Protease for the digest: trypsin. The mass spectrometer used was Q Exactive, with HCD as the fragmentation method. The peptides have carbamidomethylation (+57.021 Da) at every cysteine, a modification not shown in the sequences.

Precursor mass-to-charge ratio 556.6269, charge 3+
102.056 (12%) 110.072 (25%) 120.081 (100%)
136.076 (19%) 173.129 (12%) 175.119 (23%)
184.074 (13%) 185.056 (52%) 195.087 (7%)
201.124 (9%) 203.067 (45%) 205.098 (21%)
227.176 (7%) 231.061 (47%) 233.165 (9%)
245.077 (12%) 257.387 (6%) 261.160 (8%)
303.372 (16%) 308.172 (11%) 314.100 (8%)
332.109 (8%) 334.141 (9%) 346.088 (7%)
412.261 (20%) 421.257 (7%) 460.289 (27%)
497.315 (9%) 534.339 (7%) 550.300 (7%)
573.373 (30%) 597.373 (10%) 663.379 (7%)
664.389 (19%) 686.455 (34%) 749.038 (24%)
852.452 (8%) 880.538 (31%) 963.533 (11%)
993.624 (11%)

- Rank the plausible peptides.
  DDDESLLGHLILTAR
Confidence in the match: 99%

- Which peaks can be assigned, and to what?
  102.06 = immonium E, 110.07 = immonium H, 173.13 = int. SL-CO, 175.12 = y1, 195.09 = int. GH, 201.12 = int. SL, 203.07 = a2, 227.18 = int. LL, 231.06 = b2, 245.08 = int. DE, 308.17 = int. LGH, 314.10 = int. DES-H2O, 332.11 = int. DES, 346.09 = b3, 412.26 = y7^2, 421.26 = int. LLGH, 460.29 = y4, 497.32 = y9^2, 573.37 = y5, 597.37 = y11^2, 686.46 = y6, 880.54 = y8, 993.62 = y9